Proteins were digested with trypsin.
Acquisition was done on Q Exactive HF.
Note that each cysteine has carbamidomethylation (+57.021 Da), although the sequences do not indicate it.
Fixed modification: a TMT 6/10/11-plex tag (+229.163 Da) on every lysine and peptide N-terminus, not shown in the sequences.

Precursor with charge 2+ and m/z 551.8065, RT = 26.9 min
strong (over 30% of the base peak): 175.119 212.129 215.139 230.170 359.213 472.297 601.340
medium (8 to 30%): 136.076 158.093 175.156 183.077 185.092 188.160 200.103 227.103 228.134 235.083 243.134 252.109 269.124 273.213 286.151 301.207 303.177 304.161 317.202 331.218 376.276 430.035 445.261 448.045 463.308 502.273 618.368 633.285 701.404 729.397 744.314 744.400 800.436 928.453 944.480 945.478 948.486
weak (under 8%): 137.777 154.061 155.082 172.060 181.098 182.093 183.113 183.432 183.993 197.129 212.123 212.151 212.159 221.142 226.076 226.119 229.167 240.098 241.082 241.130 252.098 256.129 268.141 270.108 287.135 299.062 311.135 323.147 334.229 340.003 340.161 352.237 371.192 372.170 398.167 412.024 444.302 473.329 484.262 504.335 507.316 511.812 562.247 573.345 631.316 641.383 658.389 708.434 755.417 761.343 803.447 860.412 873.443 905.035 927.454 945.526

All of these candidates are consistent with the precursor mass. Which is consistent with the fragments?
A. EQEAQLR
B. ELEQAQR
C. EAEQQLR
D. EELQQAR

B fits best.

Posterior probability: 0.99
Fragment assignments:
158.093  y1-NH3
175.119  y1
230.170  whole tag
286.151  y2-NH3
303.177  y2
331.218  a1
359.213  b1
371.192  internal-LEQ
444.302  a2
472.297  b2
484.262  y4-H2O
502.273  y4
573.345  a3
601.340  b3
631.316  y5
701.404  a4
729.397  b4
744.400  y6
800.436  b5